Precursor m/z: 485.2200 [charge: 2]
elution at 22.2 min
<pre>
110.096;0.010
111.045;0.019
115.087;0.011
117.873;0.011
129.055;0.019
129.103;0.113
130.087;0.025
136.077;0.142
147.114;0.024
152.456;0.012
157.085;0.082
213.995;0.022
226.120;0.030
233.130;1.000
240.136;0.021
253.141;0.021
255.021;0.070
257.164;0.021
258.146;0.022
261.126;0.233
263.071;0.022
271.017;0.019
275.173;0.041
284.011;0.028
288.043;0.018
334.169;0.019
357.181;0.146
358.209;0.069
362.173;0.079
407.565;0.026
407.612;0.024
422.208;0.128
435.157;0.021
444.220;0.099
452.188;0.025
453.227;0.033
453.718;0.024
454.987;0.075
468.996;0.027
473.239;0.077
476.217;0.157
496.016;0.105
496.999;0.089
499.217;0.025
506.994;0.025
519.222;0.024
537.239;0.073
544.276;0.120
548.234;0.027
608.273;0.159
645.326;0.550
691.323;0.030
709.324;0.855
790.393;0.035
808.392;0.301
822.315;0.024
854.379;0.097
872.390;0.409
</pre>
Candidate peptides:
1. PYTADM[Oxidation]QK	0.90
Modifications: oxidation on M6
Molecular formula: C41H64N10O15S
Calculated mass: 968.4273 Da
Precursor mass error: -1.9 ppm
Backbone bonds with an ion: 7 of 7
Observed mass: 968.425 Da
Stretches of unproven order: none
Fragment matches:
233.130	a(2)
709.324	y(6)
645.326	y(6)-CH4SO
872.390	y(7)
808.392	y(7)-CH4SO
261.126	b(2)
608.273	y(5)
476.217	prec-H2O^2+
136.077	imm(Y)
422.208	y(3)
544.276	y(5)-CH4SO
129.103	y(1)-H2O
854.379	y(7)-H2O
362.173	b(3)
473.239	y(4)-CH4SO
537.239	y(4)
358.209	y(3)-CH4SO
275.173	y(2)
453.227	prec-CH4SO^2+
691.323	y(6)-H2O
548.234	b(5)
130.087	y(1)-NH3
519.222	y(4)-H2O
147.114	y(1)
263.071	DM[Oxidation] internal
258.146	y(2)-NH3
435.157	TADM[Oxidation] internal
257.164	y(2)-H2O

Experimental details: Sample: Homo sapiens. The peptide ions were fragmented by HCD.